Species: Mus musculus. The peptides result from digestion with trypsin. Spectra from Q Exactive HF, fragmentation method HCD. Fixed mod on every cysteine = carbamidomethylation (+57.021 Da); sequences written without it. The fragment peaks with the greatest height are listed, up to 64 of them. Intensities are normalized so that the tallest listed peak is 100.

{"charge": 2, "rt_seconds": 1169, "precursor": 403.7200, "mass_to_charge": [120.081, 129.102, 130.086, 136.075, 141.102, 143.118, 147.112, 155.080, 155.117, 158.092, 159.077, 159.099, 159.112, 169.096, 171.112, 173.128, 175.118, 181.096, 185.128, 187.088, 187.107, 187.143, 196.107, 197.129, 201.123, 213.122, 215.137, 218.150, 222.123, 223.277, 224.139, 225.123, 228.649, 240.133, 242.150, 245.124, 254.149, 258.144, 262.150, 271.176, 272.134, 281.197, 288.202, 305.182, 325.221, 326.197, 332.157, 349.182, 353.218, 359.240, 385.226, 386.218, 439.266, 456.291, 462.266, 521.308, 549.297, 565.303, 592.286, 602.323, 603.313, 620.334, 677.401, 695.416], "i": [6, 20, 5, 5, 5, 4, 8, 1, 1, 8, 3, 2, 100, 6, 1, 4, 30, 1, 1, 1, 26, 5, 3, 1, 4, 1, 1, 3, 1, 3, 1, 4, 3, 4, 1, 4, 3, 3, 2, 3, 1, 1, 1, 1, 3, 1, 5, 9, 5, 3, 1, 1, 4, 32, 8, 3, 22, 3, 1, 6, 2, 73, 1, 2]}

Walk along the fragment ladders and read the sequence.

Precursor m/z 403.7200 at 2+ works out to 805.425 Da neutral mass.

y ladder, starting at 19.018 for water plus a proton, read from the C-terminus:
y1 175.118: +156.100 = R
y2 262.150: +87.032 = S
y3 349.182: +87.032 = S
y4 462.266: +113.084 = L/I
y5 549.297: +87.031 = S
y6 620.334: +71.037 = A
What is left from the last y ion to MH+: 186.10 = a gap that fits W, or S + V (order open)

The b series is read from the N-terminus and starts from a proton (1.007):
b2 187.107: +186.100 = a gap that fits S + V (order open)
b3 258.144: +71.037 = A

Partial sequence: [gap 186.100]ASLSSR. I and L are not distinguished.

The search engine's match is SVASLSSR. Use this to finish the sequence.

186.100 Da is SV, whose residues add up to 186.100.
Total: 805.429 Da calculated, 805.425 Da from the precursor.

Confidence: confident
Matched peaks: 143.118 = int(VA-CO), 158.092 = y1-NH3, 159.077 = int(AS), 159.112 = a2, 169.096 = b2-H2O, 171.112 = int(VA), 173.128 = int(SL-CO), 175.118 = y1, 187.107 = b2, 201.123 = int(SL), 240.133 = b3-H2O, 245.124 = y2-NH3, 258.144 = b3, 262.150 = y2, 332.157 = y3-NH3, 349.182 = y3, 462.266 = y4, 549.297 = y5, 602.323 = y6-H2O, 603.313 = y6-NH3, 620.334 = y6